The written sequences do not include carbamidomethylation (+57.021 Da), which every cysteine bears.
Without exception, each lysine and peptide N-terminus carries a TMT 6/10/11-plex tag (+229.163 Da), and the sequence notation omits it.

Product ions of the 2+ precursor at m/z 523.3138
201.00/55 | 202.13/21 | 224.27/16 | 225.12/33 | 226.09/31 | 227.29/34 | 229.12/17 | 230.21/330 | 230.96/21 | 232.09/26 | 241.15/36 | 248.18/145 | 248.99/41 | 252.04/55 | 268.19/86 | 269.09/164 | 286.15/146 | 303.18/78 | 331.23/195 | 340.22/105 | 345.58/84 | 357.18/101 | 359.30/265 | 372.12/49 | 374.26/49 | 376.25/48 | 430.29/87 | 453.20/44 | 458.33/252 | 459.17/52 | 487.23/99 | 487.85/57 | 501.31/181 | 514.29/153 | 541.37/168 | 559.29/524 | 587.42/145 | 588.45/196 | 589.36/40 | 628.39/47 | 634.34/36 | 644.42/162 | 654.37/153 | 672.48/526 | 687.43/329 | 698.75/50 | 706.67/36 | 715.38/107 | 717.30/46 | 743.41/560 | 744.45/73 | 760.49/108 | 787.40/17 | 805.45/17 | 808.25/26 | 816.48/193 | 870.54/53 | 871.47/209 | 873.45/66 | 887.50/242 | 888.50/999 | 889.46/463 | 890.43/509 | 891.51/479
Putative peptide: EVTLAQR [confident, 99%]
Formula: C42[13C]4H81N12[15N]O14
Calculated mass: 1044.6130 Da
Backbone bonds with an ion: 6 of 6
From protein: Supervillin (Svil, Q8K4L3)
Protein positions: 1566-1572
Assigned peaks: 303.18 y2 | 374.26 y3 | 487.23 y4 | 588.45 y5 | 687.43 y6 | 359.30 b1 | 458.33 b2 | 559.29 b3 | 672.48 b4 | 743.41 b5 | 871.47 b6 | 357.18 y3-NH3 | 541.37 b3-H2O | 654.37 b4-H2O | 331.23 a1 | 430.29 a2 | 644.42 a4 | 514.29 precursor-H2O 2+ | 459.17 b2 13C | 589.36 y5 13C | 744.45 b5 13C

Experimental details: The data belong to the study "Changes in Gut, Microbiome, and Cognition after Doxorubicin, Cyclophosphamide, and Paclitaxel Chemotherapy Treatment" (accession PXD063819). Species of origin: Mus musculus. The digestion used trypsin. The mass spectrometer was Orbitrap Eclipse. Fragments were measured at unit resolution, so match them within 0.5 m/z.